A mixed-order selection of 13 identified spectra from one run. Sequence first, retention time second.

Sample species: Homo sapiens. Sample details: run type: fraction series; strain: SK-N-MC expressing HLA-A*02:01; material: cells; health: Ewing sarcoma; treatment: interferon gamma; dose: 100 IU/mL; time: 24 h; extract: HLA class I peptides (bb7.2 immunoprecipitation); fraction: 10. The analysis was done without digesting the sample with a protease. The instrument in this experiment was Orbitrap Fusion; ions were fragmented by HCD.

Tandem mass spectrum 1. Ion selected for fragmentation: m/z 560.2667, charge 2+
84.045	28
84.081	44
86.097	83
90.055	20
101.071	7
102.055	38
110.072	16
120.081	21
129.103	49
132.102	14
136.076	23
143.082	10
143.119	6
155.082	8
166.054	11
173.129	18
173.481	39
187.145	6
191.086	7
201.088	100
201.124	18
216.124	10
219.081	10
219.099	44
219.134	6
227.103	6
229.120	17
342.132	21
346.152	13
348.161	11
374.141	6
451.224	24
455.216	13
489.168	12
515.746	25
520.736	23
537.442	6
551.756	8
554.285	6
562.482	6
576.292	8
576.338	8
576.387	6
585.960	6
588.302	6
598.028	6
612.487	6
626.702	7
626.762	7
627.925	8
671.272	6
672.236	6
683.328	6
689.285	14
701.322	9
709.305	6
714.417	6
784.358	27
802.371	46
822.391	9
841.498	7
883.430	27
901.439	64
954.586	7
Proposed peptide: TVM[Oxidation]PEDLVEA [0.99]
Peak assignments:
* 84.045 = immonium E-H2O
* 86.097 = immonium L/I
* 90.055 = y1+
* 102.055 = immonium E
* 173.129 = a2+
* 201.088 = y2-H2O+
* 201.124 = b2+
* 219.099 = y2+
* 227.103 = internal PE
* 229.120 = internal DL
* 342.132 = internal PED
* 348.161 = b3+
* 374.141 = internal M[Oxidation]PE
* 455.216 = internal PEDL
* 489.168 = internal M[Oxidation]PED
* 551.756 = precursor-NH3++
* 554.285 = internal PEDLV
* 671.272 = b6-H2O+
* 683.328 = internal PEDLVE
* 689.285 = b6+
* 784.358 = b7-H2O+
* 802.371 = b7+
* 883.430 = b8-H2O+
* 901.439 = b8+
tR = 67.2 min

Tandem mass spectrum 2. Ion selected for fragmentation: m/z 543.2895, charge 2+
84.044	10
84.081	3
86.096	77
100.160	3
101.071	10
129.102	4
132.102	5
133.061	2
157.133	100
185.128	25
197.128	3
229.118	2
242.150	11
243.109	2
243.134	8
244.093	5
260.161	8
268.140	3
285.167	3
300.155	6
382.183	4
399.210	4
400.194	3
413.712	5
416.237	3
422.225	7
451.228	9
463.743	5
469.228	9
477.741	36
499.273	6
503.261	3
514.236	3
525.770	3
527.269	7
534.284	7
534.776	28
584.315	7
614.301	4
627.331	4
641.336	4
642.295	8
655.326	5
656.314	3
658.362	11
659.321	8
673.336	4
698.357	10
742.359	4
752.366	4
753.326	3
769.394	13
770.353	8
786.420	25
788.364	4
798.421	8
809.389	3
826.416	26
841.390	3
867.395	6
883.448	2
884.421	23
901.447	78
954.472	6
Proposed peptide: AIDQRNQQL [0.99]
Peak assignments:
* 84.044 = immonium Q-NH3
* 86.096 = immonium L/I
* 101.071 = immonium Q
* 132.102 = y1+
* 157.133 = a2+
* 185.128 = b2+
* 229.118 = internal ID
* 242.150 = y2-H2O+
* 243.109 = internal NQ
* 243.134 = y2-NH3+
* 244.093 = internal DQ
* 260.161 = y2+
* 285.167 = internal QR
* 300.155 = b3+
* 399.210 = internal QRN
* 400.194 = internal DQR
* 413.712 = b7++
* 451.228 = y7++
* 469.228 = b8-NH3++
* 477.741 = b8++
* 514.236 = internal DQRN
* 527.269 = internal QRNQ
* 534.284 = precursor-H2O++
* 534.776 = precursor-NH3++
* 584.315 = b5+
* 641.336 = y5-NH3+
* 658.362 = y5+
* 698.357 = b6+
* 769.394 = y6-NH3+
* 786.420 = y6+
* 798.421 = a7+
* 809.389 = b7-NH3+
* 826.416 = b7+
* 884.421 = y7-NH3+
* 901.447 = y7+
* 954.472 = b8+
tR = 28.1 min

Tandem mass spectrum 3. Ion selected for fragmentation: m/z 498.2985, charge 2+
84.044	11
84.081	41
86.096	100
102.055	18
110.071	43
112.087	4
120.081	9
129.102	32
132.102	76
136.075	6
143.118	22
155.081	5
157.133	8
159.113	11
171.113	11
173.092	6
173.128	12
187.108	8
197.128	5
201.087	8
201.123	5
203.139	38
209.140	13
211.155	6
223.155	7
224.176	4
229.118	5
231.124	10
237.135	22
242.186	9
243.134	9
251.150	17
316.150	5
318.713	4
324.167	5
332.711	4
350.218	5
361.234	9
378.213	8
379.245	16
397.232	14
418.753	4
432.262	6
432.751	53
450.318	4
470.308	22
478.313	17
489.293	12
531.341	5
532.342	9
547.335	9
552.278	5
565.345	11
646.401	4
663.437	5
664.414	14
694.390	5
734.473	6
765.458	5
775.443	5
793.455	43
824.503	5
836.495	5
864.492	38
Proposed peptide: KLHVSVEAL [0.99]
Peak assignments:
* 84.044 = immonium E-H2O
* 84.081 = immonium K-NH3
* 86.096 = immonium L/I
* 102.055 = immonium E
* 110.071 = immonium H
* 132.102 = y1+
* 159.113 = internal VS-CO
* 173.092 = internal EA-CO
* 187.108 = internal VS
* 201.087 = internal EA
* 201.123 = internal VE-CO
* 203.139 = y2+
* 209.140 = internal HV-CO
* 223.155 = internal LH-CO
* 224.176 = b2-H2O+
* 229.118 = internal VE
* 237.135 = internal HV
* 242.186 = b2+
* 251.150 = internal LH
* 316.150 = internal SVE
* 324.167 = internal HVS
* 332.711 = b6++
* 350.218 = internal LHV
* 361.234 = b3-H2O+
* 379.245 = b3+
* 397.232 = b7++
* 432.751 = b8++
* 450.318 = a4+
* 478.313 = b4+
* 489.293 = precursor-H2O++
* 547.335 = b5-H2O+
* 565.345 = b5+
* 646.401 = b6-H2O+
* 664.414 = b6+
* 765.458 = a7+
* 775.443 = b7-H2O+
* 793.455 = b7+
* 836.495 = a8+
* 864.492 = b8+
tR = 48.4 min

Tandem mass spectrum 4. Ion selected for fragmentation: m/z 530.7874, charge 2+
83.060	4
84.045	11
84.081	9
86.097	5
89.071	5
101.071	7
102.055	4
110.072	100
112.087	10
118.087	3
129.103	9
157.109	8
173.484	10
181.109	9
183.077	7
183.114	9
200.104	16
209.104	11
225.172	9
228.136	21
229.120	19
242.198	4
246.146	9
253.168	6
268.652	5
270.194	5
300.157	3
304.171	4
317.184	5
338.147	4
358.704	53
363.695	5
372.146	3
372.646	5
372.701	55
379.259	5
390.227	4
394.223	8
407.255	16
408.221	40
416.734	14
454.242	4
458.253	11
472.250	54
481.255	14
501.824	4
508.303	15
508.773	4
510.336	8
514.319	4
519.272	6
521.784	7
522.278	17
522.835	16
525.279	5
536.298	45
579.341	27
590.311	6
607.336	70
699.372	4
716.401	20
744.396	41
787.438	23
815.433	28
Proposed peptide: RLHEAHAQV [0.99]
Peak assignments:
* 84.045 = immonium E-H2O
* 86.097 = immonium L/I
* 101.071 = immonium Q
* 102.055 = immonium E
* 110.072 = immonium H
* 112.087 = immonium R-NH3
* 118.087 = y1+
* 181.109 = internal AH-CO
* 200.104 = internal AQ
* 209.104 = internal AH
* 228.136 = y2-H2O+
* 229.120 = y2-NH3+
* 242.198 = a2+
* 246.146 = y2+
* 253.168 = b2-NH3+
* 268.652 = b4++
* 270.194 = b2+
* 300.157 = y3-NH3+
* 304.171 = b5++
* 317.184 = y3+
* 338.147 = internal HEA
* 363.695 = b6-H2O++
* 372.701 = b6++
* 379.259 = a3+
* 390.227 = b3-NH3+
* 407.255 = b3+
* 408.221 = b7++
* 454.242 = y4+
* 472.250 = b8++
* 508.303 = a4+
* 519.272 = b4-NH3+
* 521.784 = precursor-H2O++
* 522.278 = precursor-NH3++
* 525.279 = y5+
* 536.298 = b4+
* 579.341 = a5+
* 590.311 = b5-NH3+
* 607.336 = b5+
* 716.401 = a6+
* 744.396 = b6+
* 787.438 = a7+
* 815.433 = b7+
tR = 22.1 min

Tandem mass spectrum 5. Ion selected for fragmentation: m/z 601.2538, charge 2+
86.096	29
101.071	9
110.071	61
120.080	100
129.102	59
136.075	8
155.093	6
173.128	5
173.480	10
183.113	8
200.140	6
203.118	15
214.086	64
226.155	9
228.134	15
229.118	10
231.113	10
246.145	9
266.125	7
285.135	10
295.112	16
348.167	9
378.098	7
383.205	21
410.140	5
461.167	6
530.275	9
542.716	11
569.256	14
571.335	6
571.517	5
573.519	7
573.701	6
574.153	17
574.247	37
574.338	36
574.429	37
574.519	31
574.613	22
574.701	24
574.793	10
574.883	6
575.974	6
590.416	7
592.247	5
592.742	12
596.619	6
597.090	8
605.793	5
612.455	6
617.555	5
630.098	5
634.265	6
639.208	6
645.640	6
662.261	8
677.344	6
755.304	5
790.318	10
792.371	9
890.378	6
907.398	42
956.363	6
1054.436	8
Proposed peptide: FM[Oxidation]DDFFHQV [0.99]
Peak assignments:
* 101.071 = immonium Q
* 110.071 = immonium H
* 120.080 = immonium F
* 228.134 = y2-H2O+
* 229.118 = y2-NH3+
* 231.113 = b2-CH4SO+
* 246.145 = y2+
* 295.112 = b2+
* 378.098 = internal M[Oxidation]DD
* 383.205 = y3+
* 410.140 = b3+
* 461.167 = b4-CH4SO+
* 530.275 = y4+
* 542.716 = b8++
* 569.256 = precursor-CH4SO++
* 592.247 = precursor-H2O++
* 592.742 = precursor-NH3++
* 677.344 = y5+
* 755.304 = b6-CH4SO+
* 792.371 = y6+
* 890.378 = y7-NH3+
* 907.398 = y7+
* 956.363 = b7+
* 1054.436 = y8+
tR = 73.4 min

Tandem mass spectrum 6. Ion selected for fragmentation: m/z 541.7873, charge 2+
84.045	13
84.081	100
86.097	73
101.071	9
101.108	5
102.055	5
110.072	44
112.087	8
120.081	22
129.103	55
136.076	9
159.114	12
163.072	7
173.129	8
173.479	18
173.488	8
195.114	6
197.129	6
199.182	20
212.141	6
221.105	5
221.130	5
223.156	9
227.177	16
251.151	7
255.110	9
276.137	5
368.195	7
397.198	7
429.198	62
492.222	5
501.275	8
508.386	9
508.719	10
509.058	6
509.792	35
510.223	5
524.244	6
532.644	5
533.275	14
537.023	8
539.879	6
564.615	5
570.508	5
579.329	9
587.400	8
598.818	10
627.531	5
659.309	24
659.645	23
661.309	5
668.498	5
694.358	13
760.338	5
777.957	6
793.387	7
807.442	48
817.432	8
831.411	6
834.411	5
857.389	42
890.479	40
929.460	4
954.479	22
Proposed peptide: KM[Oxidation]IDRIFSG [0.99]
Peak assignments:
* 84.081 = immonium K-NH3
* 86.097 = immonium L/I
* 101.108 = a1+
* 112.087 = immonium R-NH3
* 120.081 = immonium F
* 163.072 = y2+
* 212.141 = b2-CH4SO+
* 276.137 = b2+
* 509.792 = precursor-CH4SO++
* 533.275 = precursor-NH3++
* 579.329 = y5+
* 694.358 = y6+
* 807.442 = y7+
* 890.479 = y8-CH4SO+
* 954.479 = y8+
tR = 40.7 min

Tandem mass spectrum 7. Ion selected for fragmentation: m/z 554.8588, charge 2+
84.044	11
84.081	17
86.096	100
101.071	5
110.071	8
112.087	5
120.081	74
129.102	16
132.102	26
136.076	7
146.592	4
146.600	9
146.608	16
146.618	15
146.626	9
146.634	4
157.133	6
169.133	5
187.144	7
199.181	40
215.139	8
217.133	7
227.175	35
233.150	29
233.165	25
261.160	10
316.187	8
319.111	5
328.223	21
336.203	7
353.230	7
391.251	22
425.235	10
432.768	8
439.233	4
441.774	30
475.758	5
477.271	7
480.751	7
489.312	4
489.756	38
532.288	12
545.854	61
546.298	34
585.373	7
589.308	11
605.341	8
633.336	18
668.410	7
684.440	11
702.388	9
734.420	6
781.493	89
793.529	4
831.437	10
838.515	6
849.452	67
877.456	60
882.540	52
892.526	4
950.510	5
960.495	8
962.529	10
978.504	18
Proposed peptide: LLTPVRLPSI [0.99]
Peak assignments:
* 86.096 = immonium L/I
* 112.087 = immonium R-NH3
* 132.102 = y1+
* 187.144 = internal LT-CO
* 199.181 = a2+
* 215.139 = internal LT
* 227.175 = b2+
* 316.187 = y3+
* 328.223 = b3+
* 353.230 = internal PVR
* 391.251 = y7++
* 432.768 = y8-H2O++
* 441.774 = y8++
* 489.312 = b9++
* 545.854 = precursor-H2O++
* 585.373 = y5+
* 684.440 = y6+
* 781.493 = y7+
* 793.529 = b7+
* 882.540 = y8+
Likely also present: FLDRTPFTL, charge 2, m/z 555.30; its peaks: y2+ 233.150, b2+ 261.160, y4+ 477.271, b4+ 532.288, b5+ 633.336, y6+ 734.420, y7+ 849.452, b7+ 877.456, y8+ 962.529, b8+ 978.504
tR = 82.7 min

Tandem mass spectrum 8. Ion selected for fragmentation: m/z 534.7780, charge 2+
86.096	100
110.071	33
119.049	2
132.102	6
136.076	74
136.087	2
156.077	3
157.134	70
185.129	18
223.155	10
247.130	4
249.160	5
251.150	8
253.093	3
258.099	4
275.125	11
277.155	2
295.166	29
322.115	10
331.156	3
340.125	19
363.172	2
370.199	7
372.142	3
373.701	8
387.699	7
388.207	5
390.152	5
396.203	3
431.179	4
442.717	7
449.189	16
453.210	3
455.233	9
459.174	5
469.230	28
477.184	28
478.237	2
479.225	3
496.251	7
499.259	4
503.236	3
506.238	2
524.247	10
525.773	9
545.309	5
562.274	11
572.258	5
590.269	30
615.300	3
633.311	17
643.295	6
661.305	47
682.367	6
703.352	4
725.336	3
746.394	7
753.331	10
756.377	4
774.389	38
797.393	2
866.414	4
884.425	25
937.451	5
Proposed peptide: ALSDHHIYL [0.99]
Peak assignments:
* 86.096 = immonium L/I
* 110.071 = immonium H
* 132.102 = y1+
* 136.076 = immonium Y
* 157.134 = a2+
* 185.129 = b2+
* 223.155 = internal HI-CO
* 247.130 = internal HH-CO
* 251.150 = internal HI
* 253.093 = internal DH
* 275.125 = internal HH
* 277.155 = y2-H2O+
* 295.166 = y2+
* 322.115 = internal SDH-H2O
* 331.156 = b6++
* 340.125 = internal SDH
* 387.699 = b7++
* 388.207 = internal HHI
* 390.152 = internal DHH
* 442.717 = y7++
* 453.210 = internal LSDH
* 469.230 = b8++
* 477.184 = internal SDHH
* 496.251 = a5+
* 499.259 = y8++
* 503.236 = internal DHHI
* 506.238 = b5-H2O+
* 524.247 = b5+
* 525.773 = precursor-H2O++
* 545.309 = y4+
* 633.311 = a6+
* 643.295 = b6-H2O+
* 661.305 = b6+
* 682.367 = y5+
* 746.394 = a7+
* 756.377 = b7-H2O+
* 774.389 = b7+
* 797.393 = y6+
* 866.414 = y7-H2O+
* 884.425 = y7+
* 937.451 = b8+
tR = 48.9 min

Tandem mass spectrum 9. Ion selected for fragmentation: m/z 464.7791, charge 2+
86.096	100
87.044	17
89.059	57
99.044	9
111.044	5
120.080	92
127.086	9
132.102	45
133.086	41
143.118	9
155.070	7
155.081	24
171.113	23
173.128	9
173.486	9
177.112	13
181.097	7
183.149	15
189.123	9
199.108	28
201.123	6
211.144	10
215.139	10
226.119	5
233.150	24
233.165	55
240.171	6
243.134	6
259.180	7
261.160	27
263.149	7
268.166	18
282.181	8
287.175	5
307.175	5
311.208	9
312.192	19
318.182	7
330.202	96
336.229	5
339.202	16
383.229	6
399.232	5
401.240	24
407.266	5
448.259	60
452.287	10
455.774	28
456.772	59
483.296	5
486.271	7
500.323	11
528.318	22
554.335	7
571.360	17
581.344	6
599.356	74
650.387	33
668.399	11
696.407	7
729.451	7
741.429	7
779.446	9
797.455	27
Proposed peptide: FLGPLAPTL [0.99]
Peak assignments:
* 86.096 = immonium L/I
* 120.080 = immonium F
* 127.086 = internal GP-CO
* 132.102 = y1+
* 143.118 = internal LG-CO
* 155.081 = internal GP
* 171.113 = internal LG
* 181.097 = internal PT-H2O
* 183.149 = internal PL-CO
* 199.108 = internal PT
* 211.144 = internal PL
* 215.139 = y2-H2O+
* 233.150 = y2+
* 233.165 = a2+
* 261.160 = b2+
* 268.166 = internal LGP
* 282.181 = internal PLA
* 312.192 = y3-H2O+
* 318.182 = b3+
* 330.202 = y3+
* 339.202 = internal GPLA
* 383.229 = y4-H2O+
* 401.240 = y4+
* 455.774 = precursor-H2O++
* 500.323 = a5+
* 528.318 = b5+
* 571.360 = a6+
* 581.344 = b6-H2O+
* 599.356 = b6+
* 650.387 = y7-H2O+
* 668.399 = y7+
* 696.407 = b7+
* 779.446 = b8-H2O+
* 797.455 = b8+
tR = 98.3 min

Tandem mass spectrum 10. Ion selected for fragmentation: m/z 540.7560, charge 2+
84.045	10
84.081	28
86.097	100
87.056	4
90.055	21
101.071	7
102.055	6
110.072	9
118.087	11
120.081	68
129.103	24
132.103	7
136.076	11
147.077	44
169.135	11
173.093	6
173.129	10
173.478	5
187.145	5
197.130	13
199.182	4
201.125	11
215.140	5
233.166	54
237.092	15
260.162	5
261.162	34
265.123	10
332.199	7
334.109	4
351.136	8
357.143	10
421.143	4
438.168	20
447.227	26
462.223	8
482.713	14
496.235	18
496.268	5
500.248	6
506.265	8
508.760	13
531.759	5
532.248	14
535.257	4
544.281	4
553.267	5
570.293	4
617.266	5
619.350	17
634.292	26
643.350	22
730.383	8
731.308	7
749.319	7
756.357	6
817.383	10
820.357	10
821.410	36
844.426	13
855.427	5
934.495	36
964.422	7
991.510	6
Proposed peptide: FLADPVSNM[Oxidation]A [0.99]
Peak assignments:
* 86.097 = immonium L/I
* 87.056 = immonium N
* 90.055 = y1+
* 120.081 = immonium F
* 169.135 = internal PV-CO
* 173.093 = y2-CH4SO+
* 197.130 = internal PV
* 233.166 = a2+
* 237.092 = y2+
* 261.162 = b2+
* 332.199 = b3+
* 334.109 = y3-NH3+
* 351.136 = y3+
* 421.143 = y4-NH3+
* 438.168 = y4+
* 447.227 = b4+
* 508.760 = precursor-CH4SO++
* 531.759 = precursor-H2O++
* 532.248 = precursor-NH3++
* 544.281 = b5+
* 570.293 = y6-CH4SO+
* 617.266 = y6-NH3+
* 634.292 = y6+
* 643.350 = b6+
* 730.383 = b7+
* 731.308 = y7-H2O+
* 749.319 = y7+
* 756.357 = y8-CH4SO+
* 820.357 = y8+
* 844.426 = b8+
Likely also present: KTFEISDIGA, charge 2, m/z 540.78; its peaks: y2+ 147.077, y3+ 260.162, y5+ 462.223, b4+ 506.265, b5+ 619.350, b7+ 821.410, b8+ 934.495, b9+ 991.510
tR = 62.5 min

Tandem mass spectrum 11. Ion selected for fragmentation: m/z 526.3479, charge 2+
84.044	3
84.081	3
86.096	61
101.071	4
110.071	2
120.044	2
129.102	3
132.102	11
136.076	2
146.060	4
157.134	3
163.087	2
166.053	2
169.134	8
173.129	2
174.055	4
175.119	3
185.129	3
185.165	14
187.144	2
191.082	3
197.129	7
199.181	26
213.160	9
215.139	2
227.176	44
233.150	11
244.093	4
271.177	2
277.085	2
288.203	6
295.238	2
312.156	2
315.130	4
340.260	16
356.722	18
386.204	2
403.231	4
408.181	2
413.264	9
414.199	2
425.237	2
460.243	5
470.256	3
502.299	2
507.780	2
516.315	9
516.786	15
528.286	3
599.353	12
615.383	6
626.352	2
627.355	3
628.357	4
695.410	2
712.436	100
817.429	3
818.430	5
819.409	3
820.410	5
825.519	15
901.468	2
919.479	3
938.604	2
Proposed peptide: ILIPVLDRI [0.99]
Peak assignments:
* 86.096 = immonium L/I
* 132.102 = y1+
* 169.134 = internal PV-CO
* 185.165 = internal VL-CO
* 197.129 = internal PV
* 199.181 = a2+
* 213.160 = internal VL
* 227.176 = b2+
* 271.177 = y2-NH3+
* 288.203 = y2+
* 340.260 = b3+
* 356.722 = y6++
* 386.204 = y3-NH3+
* 403.231 = y3+
* 413.264 = y7++
* 425.237 = internal PVLD
* 516.315 = y4+
* 615.383 = y5+
* 695.410 = y6-NH3+
* 712.436 = y6+
* 825.519 = y7+
* 938.604 = y8+
tR = 92.3 min

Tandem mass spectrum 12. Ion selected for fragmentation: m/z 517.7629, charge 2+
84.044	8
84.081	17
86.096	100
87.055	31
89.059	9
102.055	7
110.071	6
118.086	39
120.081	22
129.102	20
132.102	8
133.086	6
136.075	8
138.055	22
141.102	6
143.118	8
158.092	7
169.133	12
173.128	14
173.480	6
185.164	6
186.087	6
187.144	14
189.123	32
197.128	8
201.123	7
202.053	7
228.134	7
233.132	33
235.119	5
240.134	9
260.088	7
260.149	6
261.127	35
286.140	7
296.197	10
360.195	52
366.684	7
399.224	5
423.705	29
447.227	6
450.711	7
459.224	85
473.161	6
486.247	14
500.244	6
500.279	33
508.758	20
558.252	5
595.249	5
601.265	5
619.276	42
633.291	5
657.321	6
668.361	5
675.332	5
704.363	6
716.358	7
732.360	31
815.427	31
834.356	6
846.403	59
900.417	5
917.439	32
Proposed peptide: M[Oxidation]LVSGDLNAV [0.99]
Peak assignments:
* 86.096 = immonium L/I
* 87.055 = immonium N
* 118.086 = y1+
* 158.092 = internal NA-CO
* 186.087 = internal NA
* 189.123 = y2+
* 197.128 = b2-CH4SO+
* 228.134 = internal LN
* 233.132 = a2+
* 260.088 = internal SGD
* 261.127 = b2+
* 286.140 = y3-NH3+
* 296.197 = b3-CH4SO+
* 360.195 = b3+
* 399.224 = y4-NH3+
* 447.227 = b4+
* 508.758 = precursor-H2O++
* 601.265 = b6-H2O+
* 619.276 = b6+
* 657.321 = y7-H2O+
* 668.361 = b7-CH4SO+
* 675.332 = y7+
* 704.363 = a7+
* 732.360 = b7+
* 846.403 = b8+
* 900.417 = b9-NH3+
* 917.439 = b9+
tR = 65.8 min

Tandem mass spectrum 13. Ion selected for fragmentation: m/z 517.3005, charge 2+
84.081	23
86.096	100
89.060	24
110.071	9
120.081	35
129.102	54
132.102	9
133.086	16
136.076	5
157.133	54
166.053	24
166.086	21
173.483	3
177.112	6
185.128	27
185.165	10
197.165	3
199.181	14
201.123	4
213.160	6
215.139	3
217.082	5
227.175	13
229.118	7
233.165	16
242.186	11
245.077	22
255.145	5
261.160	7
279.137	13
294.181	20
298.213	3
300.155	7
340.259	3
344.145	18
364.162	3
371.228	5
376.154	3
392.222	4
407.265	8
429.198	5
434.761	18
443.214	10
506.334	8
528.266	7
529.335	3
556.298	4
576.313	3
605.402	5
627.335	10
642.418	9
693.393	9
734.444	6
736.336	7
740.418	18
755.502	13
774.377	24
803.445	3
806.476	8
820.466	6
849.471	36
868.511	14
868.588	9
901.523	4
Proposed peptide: ALDEVVLKF [0.99]
Peak assignments:
* 84.081 = immonium K-NH3
* 86.096 = immonium L/I
* 120.081 = immonium F
* 157.133 = a2+
* 166.086 = y1+
* 185.128 = b2+
* 185.165 = internal VL-CO
* 201.123 = internal LD-CO
* 213.160 = internal VL
* 217.082 = internal DE-CO
* 229.118 = internal LD
* 242.186 = internal LK
* 245.077 = internal DE
* 294.181 = y2+
* 300.155 = b3+
* 344.145 = internal DEV
* 407.265 = y3+
* 429.198 = b4+
* 434.761 = b8++
* 443.214 = internal DEVV
* 506.334 = y4+
* 528.266 = b5+
* 605.402 = y5+
* 627.335 = b6+
* 734.444 = y6+
* 740.418 = b7+
* 849.471 = y7+
* 868.511 = b8+
tR = 81.1 min